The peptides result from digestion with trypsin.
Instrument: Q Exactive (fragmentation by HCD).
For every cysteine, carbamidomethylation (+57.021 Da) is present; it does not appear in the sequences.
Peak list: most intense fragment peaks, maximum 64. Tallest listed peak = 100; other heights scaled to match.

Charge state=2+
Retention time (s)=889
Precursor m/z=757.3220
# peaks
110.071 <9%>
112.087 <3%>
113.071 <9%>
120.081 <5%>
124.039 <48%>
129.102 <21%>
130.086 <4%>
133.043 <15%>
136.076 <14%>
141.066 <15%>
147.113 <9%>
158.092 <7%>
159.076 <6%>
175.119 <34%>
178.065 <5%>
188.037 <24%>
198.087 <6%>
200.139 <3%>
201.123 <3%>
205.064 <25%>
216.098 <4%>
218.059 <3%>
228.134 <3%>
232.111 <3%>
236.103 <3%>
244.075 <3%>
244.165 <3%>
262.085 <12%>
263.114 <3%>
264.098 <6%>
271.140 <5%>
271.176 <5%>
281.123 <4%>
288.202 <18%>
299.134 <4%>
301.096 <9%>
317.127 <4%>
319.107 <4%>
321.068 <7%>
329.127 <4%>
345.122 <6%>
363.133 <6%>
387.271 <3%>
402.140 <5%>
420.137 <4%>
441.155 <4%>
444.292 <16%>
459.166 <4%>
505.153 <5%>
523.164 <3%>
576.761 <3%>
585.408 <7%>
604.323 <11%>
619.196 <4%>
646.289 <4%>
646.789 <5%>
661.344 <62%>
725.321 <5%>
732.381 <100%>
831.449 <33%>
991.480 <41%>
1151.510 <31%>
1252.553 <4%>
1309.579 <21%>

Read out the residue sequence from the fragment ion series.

Precursor m/z = 757.3220, charge = 2+, neutral mass = 1512.629 Da.

y ladder, starting at 19.018 for water plus a proton, read from the C-terminus:
y1 175.119: +156.101 = R
y2 288.202: +113.083 = L/I
y3 387.271: +99.069 = V
y4 444.292: +57.021 = G
y5 604.323: +160.031 = C(+57.02)
y6 661.344: +57.021 = G
y7 732.381: +71.037 = A
y8 831.449: +99.068 = V
y9 991.480: +160.031 = C(+57.02)
y10 1151.510: +160.030 = C(+57.02)
y11 1252.553: +101.043 = T
y12 1309.579: +57.026 = G
Step from the last y ion to MH+: 204.06 = possibly G + M(+15.99) (order not shown)

The b series goes from the N-terminus, and its starting value is a proton (1.007):
b2 205.064: +204.057 = possibly G + M(+15.99) (order not shown)
b3 262.085: +57.021 = G
b4 363.133: +101.048 = T
b5 523.164: +160.031 = C(+57.02)

Result: {204.057}GTCCVAGCGVLR, incomplete where a mass is shown. Any L could be I.

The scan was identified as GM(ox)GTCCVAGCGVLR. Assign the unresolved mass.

204.057 = GM(ox) (calculated 204.057)
Peptide mass: 1512.631 Da (calculated).

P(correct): 0.99
Ion assignments: 112.087 imm(R-NH3); 133.043 imm(C(cam)); 141.066 b(2)-CH4SO; 158.092 y(1)-NH3; 159.076 internal GT; 175.119 y(1); 198.087 b(3)-CH4SO; 205.064 b(2); 218.059 internal GC; 228.134 internal VAG; 244.075 b(3)-H2O; 262.085 b(3); 271.176 y(2)-NH3; 288.202 y(2); 299.134 b(4)-CH4SO; 301.096 internal GTC-H2O; 317.127 internal CGV; 319.107 internal GTC; 321.068 internal CC; 345.122 b(4)-H2O; 363.133 b(4); 387.271 y(3); 420.137 internal CCV; 444.292 y(4); 459.166 b(5)-CH4SO; 505.153 b(5)-H2O; 523.164 b(5); 604.323 y(5); 619.196 b(6)-CH4SO; 646.289 y(12)-H2O^2; 646.789 y(12)-H2O^2 isotope; 661.344 y(6); 725.321 parent-CH4SO^2; 732.381 y(7); 831.449 y(8); 991.480 y(9); 1151.510 y(10); 1252.553 y(11); 1309.579 y(12)